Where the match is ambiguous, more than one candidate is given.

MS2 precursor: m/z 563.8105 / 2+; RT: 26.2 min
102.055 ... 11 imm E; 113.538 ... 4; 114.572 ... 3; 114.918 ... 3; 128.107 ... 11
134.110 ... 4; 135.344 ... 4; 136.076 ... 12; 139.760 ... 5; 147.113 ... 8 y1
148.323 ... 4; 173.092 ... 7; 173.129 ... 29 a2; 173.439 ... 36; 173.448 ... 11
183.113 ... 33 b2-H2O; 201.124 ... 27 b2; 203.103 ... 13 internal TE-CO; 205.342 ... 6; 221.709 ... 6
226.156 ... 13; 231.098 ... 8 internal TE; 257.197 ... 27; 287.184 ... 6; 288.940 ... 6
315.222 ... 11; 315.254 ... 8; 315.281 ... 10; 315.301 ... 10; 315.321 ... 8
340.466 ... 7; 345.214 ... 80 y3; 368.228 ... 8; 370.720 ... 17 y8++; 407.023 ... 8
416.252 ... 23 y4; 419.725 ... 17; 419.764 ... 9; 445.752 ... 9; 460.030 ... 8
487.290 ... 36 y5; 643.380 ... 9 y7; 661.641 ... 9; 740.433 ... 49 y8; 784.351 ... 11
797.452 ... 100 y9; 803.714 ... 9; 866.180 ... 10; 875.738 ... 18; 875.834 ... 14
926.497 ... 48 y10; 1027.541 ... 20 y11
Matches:
1) VTEGPGVAAPTK 99%
Modifications: none | Molecular formula: C49H83N13O17 | Precursor mass error: +3.1 ppm | Matched intensity: 59% | Bond coverage: 9 of 11 | From protein: Armadillo repeat-containing X-linked protein 2 (ARMCX2, Q7L311) | Protein's organism: Homo sapiens | Residues the ladder does not order: G6-V7, P10-T11

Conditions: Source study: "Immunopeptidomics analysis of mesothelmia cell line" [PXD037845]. The origin of the sample is Homo sapiens. Measurement was carried out with no protease digestion. Data were collected on Orbitrap Fusion.